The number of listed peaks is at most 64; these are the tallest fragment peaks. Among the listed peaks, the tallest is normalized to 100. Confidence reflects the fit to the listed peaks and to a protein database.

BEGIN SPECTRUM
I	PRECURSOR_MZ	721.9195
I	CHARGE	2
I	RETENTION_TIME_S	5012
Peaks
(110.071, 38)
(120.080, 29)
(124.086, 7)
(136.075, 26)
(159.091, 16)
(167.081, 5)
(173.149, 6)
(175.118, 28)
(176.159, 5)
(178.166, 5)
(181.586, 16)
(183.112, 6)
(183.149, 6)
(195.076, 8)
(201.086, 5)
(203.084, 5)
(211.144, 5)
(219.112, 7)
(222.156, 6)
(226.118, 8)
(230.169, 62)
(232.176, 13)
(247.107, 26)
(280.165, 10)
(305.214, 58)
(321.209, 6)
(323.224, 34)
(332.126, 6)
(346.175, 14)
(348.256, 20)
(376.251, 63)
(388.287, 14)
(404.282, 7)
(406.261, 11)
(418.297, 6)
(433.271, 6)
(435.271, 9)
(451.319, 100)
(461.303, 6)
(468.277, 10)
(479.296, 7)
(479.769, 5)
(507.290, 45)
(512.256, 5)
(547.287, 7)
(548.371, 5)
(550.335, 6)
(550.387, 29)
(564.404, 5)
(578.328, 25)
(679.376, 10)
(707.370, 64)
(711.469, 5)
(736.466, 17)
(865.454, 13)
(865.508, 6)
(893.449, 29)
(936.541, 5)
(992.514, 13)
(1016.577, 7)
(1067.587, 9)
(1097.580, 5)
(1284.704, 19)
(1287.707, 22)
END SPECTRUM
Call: [+304.2071]-AMAEWVK[+304.2071]
Assignment confidence: confident, 99%
Modified residues: a TMTpro tag on the N-terminus and a TMTpro tag on K7 | Precursor error: -0.3 ppm | Intensity explained: 51% | Cleavages seen: 6 of 6 | Species: Mus musculus | Residues whose order the peaks leave open: none
Fragment annotation: W immonium = 159.091; int. AE = 201.086; int. MA = 203.084; intact tag = 305.214; int. MAE = 332.126; a1 = 348.256; b1 = 376.251; y1 = 451.319; a2 = 479.296; b2 = 507.290; a3 = 550.335; y2 = 550.387; b3 = 578.328; a4 = 679.376; b4 = 707.370; y3 = 736.466; a5 = 865.454; y4 = 865.508; b5 = 893.449; y5 = 936.541; b6 = 992.514; y6 = 1067.587

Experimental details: The sample was obtained from Mus musculus. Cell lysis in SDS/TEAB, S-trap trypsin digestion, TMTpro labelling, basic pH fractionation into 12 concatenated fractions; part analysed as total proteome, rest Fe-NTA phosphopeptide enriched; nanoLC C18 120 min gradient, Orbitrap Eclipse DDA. Sample conditions: material: chondrocytes; extract: total protein (unenriched); fraction: 12. Proteolysis was carried out with trypsin.